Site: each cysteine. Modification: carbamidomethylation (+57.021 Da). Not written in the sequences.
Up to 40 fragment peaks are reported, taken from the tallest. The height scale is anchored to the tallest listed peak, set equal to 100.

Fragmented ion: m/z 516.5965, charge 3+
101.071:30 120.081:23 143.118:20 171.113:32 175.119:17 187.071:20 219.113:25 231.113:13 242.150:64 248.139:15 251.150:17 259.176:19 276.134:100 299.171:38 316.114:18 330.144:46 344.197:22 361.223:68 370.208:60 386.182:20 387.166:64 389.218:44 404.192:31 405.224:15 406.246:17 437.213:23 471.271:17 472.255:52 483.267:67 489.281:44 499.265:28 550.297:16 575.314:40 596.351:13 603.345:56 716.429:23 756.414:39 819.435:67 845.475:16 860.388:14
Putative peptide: HIPGPENDLTDAIR
Match probability: 90%
Mass error: -4.1 ppm
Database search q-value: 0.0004
Residues the ladder does not order: H1-I2, P3-G4, P5-D8, T10-I13
Fragment assignments:
101.071 30 ?
120.081 23 ?
143.118 20 ?
171.113 32 ?
175.119 17 y1
187.071 20 ?
219.113 25 ?
231.113 13 ?
242.150 64 ?
248.139 15 ?
251.150 17 b2
259.176 19 ?
276.134 100 ?
299.171 38 ?
316.114 18 ?
330.144 46 ?
344.197 22 ?
361.223 68 ?
370.208 60 ?
386.182 20 ?
387.166 64 ?
389.218 44 ?
404.192 31 ?
405.224 15 b4
406.246 17 ?
437.213 23 ?
471.271 17 ?
472.255 52 ?
483.267 67 ?
489.281 44 ?
499.265 28 ?
550.297 16 ?
575.314 40 y5
596.351 13 ?
603.345 56 ?
716.429 23 ?
756.414 39 ?
819.435 67 ?
845.475 16 ?
860.388 14 b8

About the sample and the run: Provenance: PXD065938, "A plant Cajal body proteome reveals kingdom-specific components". Species sampled: Nicotiana benthamiana. Conditions of this sample: material: leaf nuclear fractions and isolated Cajal bodies; extract: fluorescence-activated sorted nuclei and particles, crosslink reversed; method: label-free, Orbitrap Exploris 480, top20 HCD; pooled peak list. Protease: trypsin. Charge deconvolution was applied to those fragments whose charge was readable.